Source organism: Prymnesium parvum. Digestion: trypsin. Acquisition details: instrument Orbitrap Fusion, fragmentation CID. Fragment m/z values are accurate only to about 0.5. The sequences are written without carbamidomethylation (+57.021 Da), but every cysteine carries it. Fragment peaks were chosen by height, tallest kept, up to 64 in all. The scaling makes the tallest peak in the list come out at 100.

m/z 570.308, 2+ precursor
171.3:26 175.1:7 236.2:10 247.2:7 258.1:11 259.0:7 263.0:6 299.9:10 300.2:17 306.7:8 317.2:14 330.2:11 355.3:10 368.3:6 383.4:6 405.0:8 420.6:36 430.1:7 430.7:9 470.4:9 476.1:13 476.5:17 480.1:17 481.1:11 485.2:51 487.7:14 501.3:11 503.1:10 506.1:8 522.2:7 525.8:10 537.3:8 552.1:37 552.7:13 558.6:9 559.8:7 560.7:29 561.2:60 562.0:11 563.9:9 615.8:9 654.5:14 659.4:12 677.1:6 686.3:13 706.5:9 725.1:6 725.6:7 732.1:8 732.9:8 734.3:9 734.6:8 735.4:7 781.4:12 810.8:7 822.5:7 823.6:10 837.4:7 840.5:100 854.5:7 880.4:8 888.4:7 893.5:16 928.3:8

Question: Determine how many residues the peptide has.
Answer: Number of residues: 12.

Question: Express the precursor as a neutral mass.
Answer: Result 1138.601 Da; calc: (m/z − 1.00728) × 2.

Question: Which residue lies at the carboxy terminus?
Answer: Arginine, R.

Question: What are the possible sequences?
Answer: {"AVEPGNAALAAR": "firm"}

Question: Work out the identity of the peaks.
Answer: 840.5: y9; 561.2: parent-H2O^2; 485.2: y10^2; 420.6: y9^2; 171.3: b2; 300.2: b3; 317.2: y3; 686.3: y7; 501.3: y5; 175.1: y1; 822.5: y9-H2O; 430.1: y4

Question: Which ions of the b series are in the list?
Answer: b2 and b3.

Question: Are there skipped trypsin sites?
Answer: It has none.